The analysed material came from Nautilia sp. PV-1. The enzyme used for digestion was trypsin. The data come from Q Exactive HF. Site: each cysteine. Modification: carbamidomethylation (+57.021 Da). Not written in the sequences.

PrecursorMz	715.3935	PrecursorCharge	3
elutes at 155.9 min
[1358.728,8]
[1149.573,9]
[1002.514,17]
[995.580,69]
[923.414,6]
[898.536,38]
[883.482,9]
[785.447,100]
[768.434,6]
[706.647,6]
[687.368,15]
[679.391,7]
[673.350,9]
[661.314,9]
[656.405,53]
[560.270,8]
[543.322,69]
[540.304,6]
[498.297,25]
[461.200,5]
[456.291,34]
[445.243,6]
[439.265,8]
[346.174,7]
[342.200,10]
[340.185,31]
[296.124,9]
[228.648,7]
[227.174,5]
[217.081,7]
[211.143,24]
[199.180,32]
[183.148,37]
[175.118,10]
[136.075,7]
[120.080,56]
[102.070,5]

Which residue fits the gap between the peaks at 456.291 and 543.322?
The spacing comes out at 87.031. That corresponds to serine (S), residue mass 87.032.

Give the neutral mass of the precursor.
Neutral mass = 3 × (m/z − 1.00728) = 2143.159 Da.

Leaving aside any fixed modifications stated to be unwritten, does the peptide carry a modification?
No, nothing to report.

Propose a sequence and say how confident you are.
- LIDPTFVTDFPIEISPLAR 0.99

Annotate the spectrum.
y7 785.447
y5 543.322
y9 995.580
Imm-F 120.080
y6 656.405
y8 898.536
int. PI-CO 183.148
y4 456.291
a2 199.180
int. PIE 340.185
y9(2+) 498.297
int. PI 211.143
b9 1002.514
b6 687.368
b3 342.200
y1 175.118
int. PTFVTD 661.314
b10 1149.573
y4-NH3 439.265
y12 1358.728
int. PTF 346.174
y4(2+) 228.648
int. TD 217.081
b5 540.304
int. PTFV 445.243
b7-H2O 768.434
b2 227.174
int. DPTF 461.200

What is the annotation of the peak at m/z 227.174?
You are looking at b2 at m/z 227.174, which corresponds to the first 2 residues (LI), charge 1+.

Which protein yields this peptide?
Lysine--tRNA ligase (lysS, B9L9J2, Nautilia profundicola), residues 372 to 390.

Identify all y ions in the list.
y1, y4, y5, y6, y7, y8, y9 and y12.